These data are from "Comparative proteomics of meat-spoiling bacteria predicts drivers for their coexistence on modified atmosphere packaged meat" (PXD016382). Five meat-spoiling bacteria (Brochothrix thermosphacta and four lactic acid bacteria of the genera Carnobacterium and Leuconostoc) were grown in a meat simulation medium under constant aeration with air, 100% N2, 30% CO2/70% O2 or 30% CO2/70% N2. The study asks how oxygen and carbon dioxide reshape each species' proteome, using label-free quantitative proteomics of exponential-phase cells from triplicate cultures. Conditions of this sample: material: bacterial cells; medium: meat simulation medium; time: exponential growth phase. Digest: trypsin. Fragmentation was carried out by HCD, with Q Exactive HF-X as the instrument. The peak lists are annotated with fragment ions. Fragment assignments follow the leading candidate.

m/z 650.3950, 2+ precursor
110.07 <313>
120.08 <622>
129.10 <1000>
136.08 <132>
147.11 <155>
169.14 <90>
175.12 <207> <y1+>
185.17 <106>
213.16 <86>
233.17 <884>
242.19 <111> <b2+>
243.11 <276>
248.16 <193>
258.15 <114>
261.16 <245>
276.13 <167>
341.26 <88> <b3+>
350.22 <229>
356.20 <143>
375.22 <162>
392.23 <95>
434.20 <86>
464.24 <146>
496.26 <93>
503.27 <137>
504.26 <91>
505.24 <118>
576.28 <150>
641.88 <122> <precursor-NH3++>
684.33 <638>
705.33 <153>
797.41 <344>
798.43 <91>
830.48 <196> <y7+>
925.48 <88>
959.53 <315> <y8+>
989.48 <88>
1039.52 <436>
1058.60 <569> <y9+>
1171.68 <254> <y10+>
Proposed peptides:
* KLVESENIVLR (very high)
Modifications: none
Monoisotopic mass: 1298.7558 Da
Protein: Uncharacterized protein (RAK27_16430, A0AAW9K386)
Position in protein: 420-430
Protein's organism: Carnobacterium maltaromaticum
Precursor neutral mass: 1298.775 Da
Residues whose order the peaks leave open: S5-L10
Probably mixed in: FINQIGYSETK, charge 2, m/z 650.34; its peaks: y1+ 147.11 | y2+ 248.16 | b2+ 261.16 | y4+ 464.24 | b4+ 503.27 | y6+ 684.33 | y7+ 797.41 | y8+ 925.48 | y9+ 1039.52